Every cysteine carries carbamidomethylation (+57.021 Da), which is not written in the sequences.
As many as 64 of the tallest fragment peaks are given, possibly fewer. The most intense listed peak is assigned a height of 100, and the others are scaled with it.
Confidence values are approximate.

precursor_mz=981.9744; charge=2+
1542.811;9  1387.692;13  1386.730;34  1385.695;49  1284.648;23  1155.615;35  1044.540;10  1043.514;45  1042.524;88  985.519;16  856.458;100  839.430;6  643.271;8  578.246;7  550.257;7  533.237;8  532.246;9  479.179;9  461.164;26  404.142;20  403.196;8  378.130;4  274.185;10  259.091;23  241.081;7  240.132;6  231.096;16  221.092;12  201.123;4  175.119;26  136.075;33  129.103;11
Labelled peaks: y1 (175.119), y2 (274.185), y8 (856.458), y9 (985.519), y10 (1042.524), y11 (1155.615), y12 (1284.648), y13 (1385.695), b2 (259.091), b4 (479.179), b5 (578.246), y8-17 (839.430), b2-18 (241.081), b3-18 (404.142), b4-18 (461.164), a2 (231.096), int. VT (201.123), int. YG (221.092), imm. Y (136.075)
Potential peptides:
1) EEYGVTELGEPNNSAVVR, probability 99%
Calculated monoisotopic mass: 1961.9330 Da; Error: +0.6 ppm; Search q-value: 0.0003; From protein: Interferon-inducible protein 16 (Ifitm2, F7EN36); Protein's organism: Rattus norvegicus; Observed mass: 1961.934 Da

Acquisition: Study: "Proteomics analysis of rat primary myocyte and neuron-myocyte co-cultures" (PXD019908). Sample species: Rattus norvegicus. Sample conditions: material: neonatal cardiomyocyte and sympathetic neuron co-culture cells; treatment: co-culture with sympathetic stellate neurons. Digestion of the proteins employed trypsin. Acquisition was done on Q Exactive.